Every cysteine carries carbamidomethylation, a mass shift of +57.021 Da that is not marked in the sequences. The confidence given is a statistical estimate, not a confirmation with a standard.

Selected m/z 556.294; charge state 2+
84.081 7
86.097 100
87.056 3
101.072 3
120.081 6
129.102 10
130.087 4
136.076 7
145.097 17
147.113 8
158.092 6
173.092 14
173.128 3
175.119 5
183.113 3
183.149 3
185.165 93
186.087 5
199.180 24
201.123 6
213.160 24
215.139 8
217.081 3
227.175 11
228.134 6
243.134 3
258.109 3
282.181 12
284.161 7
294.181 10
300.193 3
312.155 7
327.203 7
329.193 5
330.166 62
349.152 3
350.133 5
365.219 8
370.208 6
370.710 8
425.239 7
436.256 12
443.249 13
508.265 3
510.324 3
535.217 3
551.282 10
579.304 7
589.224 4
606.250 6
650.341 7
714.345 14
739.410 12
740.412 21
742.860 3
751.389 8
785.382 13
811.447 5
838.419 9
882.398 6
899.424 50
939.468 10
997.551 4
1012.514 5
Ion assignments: {"84.081": "immonium K-NH3", "86.097": "immonium L/I", "87.056": "immonium N", "120.081": "immonium F", "129.102": "y1-H2O", "130.087": "y1-NH3", "136.076": "immonium Y", "147.113": "y1", "158.092": "int(NA-CO)", "185.165": "a2", "186.087": "int(NA)", "213.160": "b2", "228.134": "int(IN)", "258.109": "int(DAA)", "294.181": "y2", "327.203": "b3", "349.152": "int(NAY)", "350.133": "int(AYD)", "365.219": "y3", "436.256": "y4", "551.282": "y5", "714.345": "y6", "785.382": "y7", "882.398": "y8-NH3", "899.424": "y8", "1012.514": "y9"}
Candidates:
#1 VINAYDAAFK [very strong]
Matched intensity: 55%

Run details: The sample under study is from Methylocystis hydrogenophila. Recorded for this sample: strain: SC2; material: cells. The peptides result from digestion with trypsin. For these measurements the instrument was Q Exactive.